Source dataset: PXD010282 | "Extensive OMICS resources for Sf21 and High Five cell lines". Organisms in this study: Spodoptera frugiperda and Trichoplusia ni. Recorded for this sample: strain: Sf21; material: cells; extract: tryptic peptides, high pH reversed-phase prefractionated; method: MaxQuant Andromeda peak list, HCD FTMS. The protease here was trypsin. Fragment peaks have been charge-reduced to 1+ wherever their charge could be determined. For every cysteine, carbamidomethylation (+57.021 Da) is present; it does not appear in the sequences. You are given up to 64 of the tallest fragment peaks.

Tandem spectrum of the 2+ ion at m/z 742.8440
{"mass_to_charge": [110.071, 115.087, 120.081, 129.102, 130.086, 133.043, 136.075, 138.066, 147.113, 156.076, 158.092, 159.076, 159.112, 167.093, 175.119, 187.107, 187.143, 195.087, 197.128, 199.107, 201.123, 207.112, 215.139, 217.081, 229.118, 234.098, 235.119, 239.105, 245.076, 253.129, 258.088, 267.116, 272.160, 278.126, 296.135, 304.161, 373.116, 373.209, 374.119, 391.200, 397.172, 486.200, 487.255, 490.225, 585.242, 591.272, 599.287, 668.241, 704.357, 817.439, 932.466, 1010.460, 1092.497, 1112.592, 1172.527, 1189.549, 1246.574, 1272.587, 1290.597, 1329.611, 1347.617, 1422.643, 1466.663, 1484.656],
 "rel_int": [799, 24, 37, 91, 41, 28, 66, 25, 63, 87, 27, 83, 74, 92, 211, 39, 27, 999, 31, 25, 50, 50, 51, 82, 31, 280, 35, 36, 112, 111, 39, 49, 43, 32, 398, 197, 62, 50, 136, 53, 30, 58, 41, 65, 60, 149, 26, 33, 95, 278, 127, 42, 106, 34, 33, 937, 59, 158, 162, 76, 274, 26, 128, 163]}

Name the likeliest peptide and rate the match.
HGTPCDLITGEER 99%

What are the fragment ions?
H immonium (110.071) | C(cam) immonium (133.043) | y1-NH3 (158.092) | int GT (159.076) | a2 (167.093) | y1 (175.119) | int IT-CO (187.143) | b2 (195.087) | int IT-H2O (197.128) | int TP (199.107) | int DL-CO (201.123) | int IT (215.139) | int DL (229.118) | int PC (258.088) | int ITG (272.160) | b3-H2O (278.126) | b3 (296.135) | y2 (304.161) | int PCD (373.116) | int PCDL (486.200) | y4 (490.225) | y5 (591.272) | int PCDLI (599.287) | b6 (668.241) | y6 (704.357) | y7 (817.439) | y8 (932.466) | y9 (1092.497) | y10-NH3 (1172.527) | y10 (1189.549) | y11-H2O (1272.587) | y11 (1290.597) | y12-H2O (1329.611) | y12 (1347.617)